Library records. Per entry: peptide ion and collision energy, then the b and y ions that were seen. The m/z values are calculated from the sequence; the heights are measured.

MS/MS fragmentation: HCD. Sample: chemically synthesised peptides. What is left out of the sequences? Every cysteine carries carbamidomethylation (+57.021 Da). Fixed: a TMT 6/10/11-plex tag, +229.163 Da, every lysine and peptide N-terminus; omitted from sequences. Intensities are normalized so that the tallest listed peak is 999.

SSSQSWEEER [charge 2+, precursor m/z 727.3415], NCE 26
'175.119': 509 "y1"
'304.162': 909 "y2"
'317.202': 180 "b1"
'404.234': 90 "b2"
'433.204': 240 "y3"
'491.266': 50 "b3"
'619.325': 140 "b4"
'835.358': 120 "y6"
'892.436': 180 "b6"
'1021.479': 440 "b7"
'1050.449': 100 "y8"
'1137.481': 160 "y9"
'1150.521': 999 "b8"
'1279.564': 480 "b9"

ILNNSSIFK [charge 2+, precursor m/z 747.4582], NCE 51
'343.254': 999 "b1"
'376.276': 280 "y1"
'456.338': 340 "b2"
'523.344': 240 "y2"
'570.381': 260 "b3"
'636.428': 50 "y3"
'684.424': 160 "b4"
'723.460': 30 "y4"
'771.456': 80 "b5"
'810.492': 20 "y5"
'858.488': 40 "b6"

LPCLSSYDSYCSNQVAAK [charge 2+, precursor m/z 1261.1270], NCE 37
'343.254': 999 "b1"
'376.276': 599 "y1"
'440.307': 50 "b2"
'447.313': 509 "y2"
'518.350': 709 "y3"
'600.338': 170 "b3"
'617.418': 250 "y4"
'713.422': 150 "b4"
'745.477': 130 "y5"
'800.454': 140 "b5"
'859.520': 160 "y6"
'887.486': 100 "b6"
'946.552': 140 "y7"
'1050.549': 70 "b7"
'1090.004': 40 "y17²⁺"
'1106.583': 130 "y8"
'1165.576': 210 "b8"
'1252.608': 90 "b9"
'1269.646': 50 "y9"
'1356.678': 130 "y10"
'1415.671': 50 "b10"
'1471.705': 50 "y11"

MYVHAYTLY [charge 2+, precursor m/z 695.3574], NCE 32
'182.081': 20 "y1"
'295.165': 40 "y2"
'361.211': 40 "b1"
'380.704': 999 "b4²⁺"
'416.223': 649 "b5²⁺"
'497.755': 190 "b6²⁺"
'524.274': 160 "b2"
'548.278': 120 "b7²⁺"
'604.820': 30 "b8²⁺"
'623.342': 699 "b3"
'760.401': 210 "b4"
'831.438': 110 "b5"
'994.502': 20 "b6"

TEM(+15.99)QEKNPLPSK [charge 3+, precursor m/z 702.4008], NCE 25
'331.218': 40 "b1"
'376.276': 60 "y1"
'460.260': 80 "b2"
'463.308': 30 "y2"
'560.361': 939 "y3"
'611.331': 120 "b6²⁺"
'621.403': 210 "y7²⁺"
'668.353': 559 "b7²⁺"
'716.879': 70 "b8²⁺"
'770.497': 380 "y5"
'773.421': 999 "b9²⁺"
'823.471': 80 "y10²⁺"
'864.397': 80 "b5"
'884.540': 90 "y6"
'887.992': 40 "y11²⁺"

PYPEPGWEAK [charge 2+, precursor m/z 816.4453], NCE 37
'327.223': 20 "b1"
'376.276': 160 "y1"
'447.313': 240 "y2"
'458.758': 30 "y6²⁺"
'490.286': 509 "b2"
'576.355': 130 "y3"
'587.339': 30 "b3"
'716.382': 350 "b4"
'762.435': 80 "y4"
'813.434': 10 "b5"
'819.456': 60 "y5"
'870.456': 70 "b6"
'916.509': 999 "y6"
'1045.552': 60 "y7"
'1056.535': 50 "b7"
'1142.604': 579 "y8"
'1185.578': 100 "b8"
'1256.615': 60 "b9"
'1305.668': 80 "y9"

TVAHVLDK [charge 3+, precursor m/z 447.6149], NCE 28
'302.697': 10 "y3²⁺"
'319.695': 999 "b4²⁺"
'352.231': 10 "y4²⁺"
'369.229': 300 "b5²⁺"
'376.276': 180 "y1"
'420.761': 30 "y5²⁺"
'425.771': 60 "b6²⁺"
'430.286': 30 "b2"
'483.285': 50 "b7²⁺"
'491.303': 330 "y2"
'501.323': 440 "b3"
'604.387': 579 "y3"
'638.382': 200 "b4"
'703.455': 130 "y4"

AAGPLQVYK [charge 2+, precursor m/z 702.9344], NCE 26
'301.207': 929 "b1"
'372.244': 999 "b2"
'376.276': 689 "y1"
'429.266': 809 "b3"
'488.805': 70 "y6²⁺"
'517.316': 40 "y7²⁺"
'526.319': 40 "b4"
'539.339': 889 "y2"
'552.834': 110 "y8²⁺"
'638.407': 559 "y3"
'639.403': 460 "b5"
'766.466': 420 "y4"
'767.461': 689 "b6"
'866.530': 589 "b7"
'879.550': 80 "y5"
'976.603': 629 "y6"
'1029.593': 360 "b8"
'1033.624': 839 "y7"
'1104.661': 729 "y8"

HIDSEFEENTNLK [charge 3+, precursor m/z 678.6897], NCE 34
'298.174': 110 "b3²⁺"
'302.205': 20 "y3²⁺"
'341.690': 140 "b4²⁺"
'367.229': 210 "b1"
'376.276': 999 "y1"
'406.211': 440 "b5²⁺"
'479.745': 220 "b6²⁺"
'480.313': 160 "b2"
'489.360': 609 "y2"
'544.267': 270 "b7²⁺"
'595.340': 340 "b3"
'603.403': 529 "y3"
'608.788': 170 "b8²⁺"
'665.809': 50 "b9²⁺"
'682.372': 120 "b4"
'704.450': 250 "y4"
'716.333': 20 "b10²⁺"
'811.415': 729 "b5"
'818.493': 180 "y5"
'947.536': 80 "y6"
'958.483': 300 "b6"
'1087.526': 260 "b7"
'1216.568': 160 "b8"
'1330.611': 60 "b9"